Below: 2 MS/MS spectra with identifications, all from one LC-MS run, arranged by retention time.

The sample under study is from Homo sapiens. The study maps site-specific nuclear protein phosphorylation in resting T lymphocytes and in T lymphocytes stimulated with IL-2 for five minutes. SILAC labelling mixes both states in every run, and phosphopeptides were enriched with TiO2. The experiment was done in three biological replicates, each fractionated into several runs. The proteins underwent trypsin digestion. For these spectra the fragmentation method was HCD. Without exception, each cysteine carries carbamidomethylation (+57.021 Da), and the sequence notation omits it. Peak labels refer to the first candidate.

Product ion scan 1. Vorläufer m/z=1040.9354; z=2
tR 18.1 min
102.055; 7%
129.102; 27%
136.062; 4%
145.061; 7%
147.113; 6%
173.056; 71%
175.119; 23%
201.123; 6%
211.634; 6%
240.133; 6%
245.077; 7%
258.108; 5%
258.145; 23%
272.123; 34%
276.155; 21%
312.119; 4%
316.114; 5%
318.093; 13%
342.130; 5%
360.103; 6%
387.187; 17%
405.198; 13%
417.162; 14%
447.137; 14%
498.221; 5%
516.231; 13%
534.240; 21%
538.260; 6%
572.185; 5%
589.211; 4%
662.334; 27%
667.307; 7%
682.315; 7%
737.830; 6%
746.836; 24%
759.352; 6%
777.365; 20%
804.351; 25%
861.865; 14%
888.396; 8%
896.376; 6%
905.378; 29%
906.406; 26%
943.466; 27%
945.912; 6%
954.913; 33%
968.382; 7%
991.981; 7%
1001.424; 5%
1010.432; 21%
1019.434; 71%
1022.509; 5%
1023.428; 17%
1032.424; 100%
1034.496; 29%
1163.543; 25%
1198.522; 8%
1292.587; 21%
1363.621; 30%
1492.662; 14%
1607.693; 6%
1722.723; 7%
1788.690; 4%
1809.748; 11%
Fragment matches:
102.055 → Imm-E
129.102 → y1-H2O
145.061 → a1
147.113 → y1
173.056 → b1
245.077 → int DE
258.145 → y2-H2O
272.123 → b2
276.155 → y2
316.114 → int DEA
318.093 → int SDD
360.103 → int DDE
387.187 → y3-H2O
405.198 → y3
417.162 → int VSDD
447.137 → int SDDE
516.231 → y4-H2O
534.240 → y4
589.211 → b5
662.334 → y5
682.315 → y11^2
737.830 → y12-H2O^2
746.836 → y12^2
759.352 → y6-H2O
777.365 → y6
804.351 → y13^2
861.865 → y14^2
888.396 → y7-H2O
896.376 → y15-H2O^2
905.378 → y15^2
906.406 → y7
945.912 → y16-H2O^2
954.913 → y16^2
1032.424 → precursor-NH3^2
1034.496 → y8
1163.543 → y9
1292.587 → y10
1363.621 → y11
1492.662 → y12
1607.693 → y13
1722.723 → y14
1788.690 → b15-NH3
1809.748 → y15
Hits:
1. [Carbamyl]-EVSDDEAEEKEDKEEEK - 99%
Chemical formula: C82H129N21O42; Monoisotopic mass: 2079.8604 Da; Species: Homo sapiens

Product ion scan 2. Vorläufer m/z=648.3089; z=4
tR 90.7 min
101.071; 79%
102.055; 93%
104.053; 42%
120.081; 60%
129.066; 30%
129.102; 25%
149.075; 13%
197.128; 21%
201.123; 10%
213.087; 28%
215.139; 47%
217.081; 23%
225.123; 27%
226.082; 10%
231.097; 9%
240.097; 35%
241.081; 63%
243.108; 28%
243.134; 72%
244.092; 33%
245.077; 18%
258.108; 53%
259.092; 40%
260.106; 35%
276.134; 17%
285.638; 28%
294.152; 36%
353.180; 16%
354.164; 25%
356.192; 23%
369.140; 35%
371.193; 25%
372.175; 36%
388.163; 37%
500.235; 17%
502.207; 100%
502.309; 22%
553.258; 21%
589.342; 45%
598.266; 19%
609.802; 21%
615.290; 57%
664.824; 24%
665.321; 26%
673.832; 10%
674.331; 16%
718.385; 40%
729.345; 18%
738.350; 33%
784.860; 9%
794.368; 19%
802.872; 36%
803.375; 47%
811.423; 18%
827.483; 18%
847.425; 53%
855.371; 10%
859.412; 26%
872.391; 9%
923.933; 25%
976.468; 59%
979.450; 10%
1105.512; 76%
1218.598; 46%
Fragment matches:
101.071 → Imm-Q
102.055 → Imm-E
104.053 → Imm-M
129.102 → y1-H2O
215.139 → int EL-CO
217.081 → int ES
225.123 → int EL-H2O
231.097 → int EE-CO
240.097 → int QE-H2O
241.081 → int EE-H2O
243.108 → int QN
243.134 → int EL
258.108 → int QE
259.092 → int EE
260.106 → b2
353.180 → int IQE-H2O
354.164 → int ELE-H2O
356.192 → int QNI
371.193 → int IQE
372.175 → int ELE
388.163 → b3
500.235 → int QELE
502.207 → b4
502.309 → y4
553.258 → y9^2
589.342 → y5
598.266 → b5-NH3
609.802 → y10^2
615.290 → b5
664.824 → y11-H2O^2
665.321 → y11-NH3^2
673.832 → y11^2
674.331 → y11^2 13C
718.385 → y6
729.345 → y12-H2O^2
738.350 → y12^2
794.368 → y13-NH3^2
802.872 → y13^2
803.375 → y13^2 13C
847.425 → y7
855.371 → b7-NH3
859.412 → y14^2
872.391 → b7
923.933 → y15^2
976.468 → y8
979.450 → y16-NH3^2
1105.512 → y9
1218.598 → y10
Hits:
1. MQQNIQELEEQLEEEESARQK via the M+1 peak - 90%
Chemical formula: C105H173N31O43S; Monoisotopic mass: 2588.2024 Da; Species: Homo sapiens